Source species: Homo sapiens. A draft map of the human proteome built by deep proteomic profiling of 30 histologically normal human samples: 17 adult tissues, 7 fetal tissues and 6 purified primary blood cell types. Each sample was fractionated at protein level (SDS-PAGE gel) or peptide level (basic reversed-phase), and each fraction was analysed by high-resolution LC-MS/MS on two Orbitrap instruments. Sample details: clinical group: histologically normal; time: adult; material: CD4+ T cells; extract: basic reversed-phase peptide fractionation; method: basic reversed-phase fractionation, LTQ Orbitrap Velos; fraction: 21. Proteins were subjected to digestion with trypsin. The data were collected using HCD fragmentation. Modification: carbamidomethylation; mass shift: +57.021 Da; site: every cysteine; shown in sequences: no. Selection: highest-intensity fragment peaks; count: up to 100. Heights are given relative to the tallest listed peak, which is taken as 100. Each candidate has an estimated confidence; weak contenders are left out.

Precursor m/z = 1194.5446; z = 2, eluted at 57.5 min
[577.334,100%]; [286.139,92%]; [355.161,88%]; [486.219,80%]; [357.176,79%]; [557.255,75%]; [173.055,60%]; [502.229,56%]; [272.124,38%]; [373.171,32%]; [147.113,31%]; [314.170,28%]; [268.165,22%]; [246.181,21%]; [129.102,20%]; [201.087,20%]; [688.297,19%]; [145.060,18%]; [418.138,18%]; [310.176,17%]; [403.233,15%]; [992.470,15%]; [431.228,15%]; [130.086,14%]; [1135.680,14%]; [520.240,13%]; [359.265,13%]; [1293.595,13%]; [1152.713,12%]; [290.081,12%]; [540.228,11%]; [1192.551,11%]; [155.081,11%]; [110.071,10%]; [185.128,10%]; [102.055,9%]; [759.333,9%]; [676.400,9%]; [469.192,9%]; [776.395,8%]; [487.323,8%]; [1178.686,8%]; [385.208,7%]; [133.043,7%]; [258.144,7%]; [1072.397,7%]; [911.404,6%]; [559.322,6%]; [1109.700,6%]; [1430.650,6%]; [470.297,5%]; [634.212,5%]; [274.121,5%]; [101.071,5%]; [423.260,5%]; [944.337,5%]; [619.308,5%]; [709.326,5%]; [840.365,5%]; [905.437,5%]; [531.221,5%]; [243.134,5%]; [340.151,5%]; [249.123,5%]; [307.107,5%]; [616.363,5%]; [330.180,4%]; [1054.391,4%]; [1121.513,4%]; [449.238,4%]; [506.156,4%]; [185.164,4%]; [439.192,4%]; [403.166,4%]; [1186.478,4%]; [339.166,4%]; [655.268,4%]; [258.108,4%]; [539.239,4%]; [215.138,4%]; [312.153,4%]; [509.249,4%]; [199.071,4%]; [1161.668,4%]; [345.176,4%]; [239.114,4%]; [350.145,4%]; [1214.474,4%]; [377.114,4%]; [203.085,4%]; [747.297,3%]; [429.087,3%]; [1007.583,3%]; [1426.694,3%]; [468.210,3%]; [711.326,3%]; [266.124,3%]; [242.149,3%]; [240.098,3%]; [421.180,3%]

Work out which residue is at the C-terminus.
That is lysine (K).

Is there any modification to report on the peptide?
Modified: yes (carbamylation on the N-terminus).

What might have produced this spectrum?
(+43.01)-ELAEAMAAQHTAESECEQLVK
Posterior probability: 0.99

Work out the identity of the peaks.
imm(Q)	101.071
imm(E)	102.055
imm(H)	110.071
y1-H2O+	129.102
y1-NH3+	130.086
imm(C(cam))	133.043
a1+	145.060
y1+	147.113
b1+	173.055
internal LA	185.128
internal AE	201.087
internal AM	203.085
internal HT	239.114
internal EQ-H2O	240.098
internal QL	242.149
y2+	246.181
internal EQ	258.108
a2+	258.144
internal QH	266.124
internal AEA	272.124
internal AMA	274.121
b2+	286.139
internal EC	290.081
internal LAE	314.170
b3-H2O+	339.166
b3+	357.176
y3+	359.265
internal SEC	377.114
internal LAEA	385.208
internal AEAM	403.166
internal CEQ	418.138
internal HTAE	439.192
b4-H2O+	468.210
y4-NH3+	470.297
b4+	486.219
y4+	487.323
internal ESEC	506.156
internal CEQL	531.221
b5-H2O+	539.239
b5+	557.255
y5+	616.363
b6+	688.297
b7+	759.333
y6+	776.395
y7+	905.437
y8+	992.470
y9+	1121.513
y10+	1192.551
y11+	1293.595
y12+	1430.650

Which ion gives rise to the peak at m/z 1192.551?
The peak at m/z 1192.551 is the ion y10+, which here means the last 10 residues (AESECEQLVK), charge 1+.

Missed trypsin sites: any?
Count: 0.

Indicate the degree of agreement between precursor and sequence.
The expected m/z is 1194.5439, making the error +0.6 ppm.

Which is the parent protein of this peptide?
Nuclear mitotic apparatus protein 1 (NUMA1, Q14980), residues 788 to 808.